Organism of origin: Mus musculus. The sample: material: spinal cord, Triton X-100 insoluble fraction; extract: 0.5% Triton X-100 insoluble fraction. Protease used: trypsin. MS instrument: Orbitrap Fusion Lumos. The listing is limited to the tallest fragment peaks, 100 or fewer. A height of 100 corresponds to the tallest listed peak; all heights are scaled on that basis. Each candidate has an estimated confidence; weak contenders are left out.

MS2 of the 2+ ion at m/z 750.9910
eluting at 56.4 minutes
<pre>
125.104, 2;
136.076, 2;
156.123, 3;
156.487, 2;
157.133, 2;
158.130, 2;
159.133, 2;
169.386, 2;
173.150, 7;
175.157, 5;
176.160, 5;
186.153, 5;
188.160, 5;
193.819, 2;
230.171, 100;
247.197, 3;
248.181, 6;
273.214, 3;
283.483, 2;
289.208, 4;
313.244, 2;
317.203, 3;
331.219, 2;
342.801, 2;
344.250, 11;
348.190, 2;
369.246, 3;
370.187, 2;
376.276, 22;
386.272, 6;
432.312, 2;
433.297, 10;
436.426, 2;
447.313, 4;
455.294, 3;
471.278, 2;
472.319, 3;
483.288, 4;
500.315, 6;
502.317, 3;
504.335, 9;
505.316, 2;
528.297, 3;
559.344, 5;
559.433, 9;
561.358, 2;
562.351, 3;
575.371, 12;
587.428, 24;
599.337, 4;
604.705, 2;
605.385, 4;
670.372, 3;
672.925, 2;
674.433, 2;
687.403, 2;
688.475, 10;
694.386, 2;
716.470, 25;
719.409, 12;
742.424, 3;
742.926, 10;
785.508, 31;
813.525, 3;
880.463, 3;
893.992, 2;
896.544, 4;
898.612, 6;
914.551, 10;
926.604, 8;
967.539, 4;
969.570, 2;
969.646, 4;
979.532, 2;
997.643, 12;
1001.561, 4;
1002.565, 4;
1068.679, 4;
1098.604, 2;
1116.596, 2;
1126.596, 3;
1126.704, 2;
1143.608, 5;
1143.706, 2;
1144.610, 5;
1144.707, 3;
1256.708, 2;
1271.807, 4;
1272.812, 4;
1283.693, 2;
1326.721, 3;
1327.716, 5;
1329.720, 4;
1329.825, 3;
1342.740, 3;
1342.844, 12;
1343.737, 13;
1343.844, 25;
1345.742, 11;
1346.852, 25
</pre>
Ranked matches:
1. [TMT6plex]-K[TMT6plex]EPLAAGK[TMT6plex] (prob. 0.99)
PTMs: a TMT 6/10/11-plex tag on the N-terminus, a TMT 6/10/11-plex tag on K1 and a TMT 6/10/11-plex tag on K8 | Elemental formula: C60[13C]12H124N13[15N]3O17 | Calculated monoisotopic mass: 1499.9644 Da | Mass error: +2.0 ppm | Bond coverage: 7 of 7 | Protein: Microtubule-associated protein 1B (Map1b, P14873) | Location: 765-772 | Neutral mass: 1499.967 Da | Residues whose order the peaks leave open: none
Marked peaks: whole tag (230.171), y1 (376.276), y2 (433.297), b4-NH3 2+ (455.294), y3 (504.335), a1 (559.433), y4 (575.371), b1 (587.428), a2 (688.475), b2 (716.470), y6 (785.508), b3 (813.525), y7-H2O (896.544), a4 (898.612), y7 (914.551), b4 (926.604), a5 (969.646), b5 (997.643), b6 (1068.679)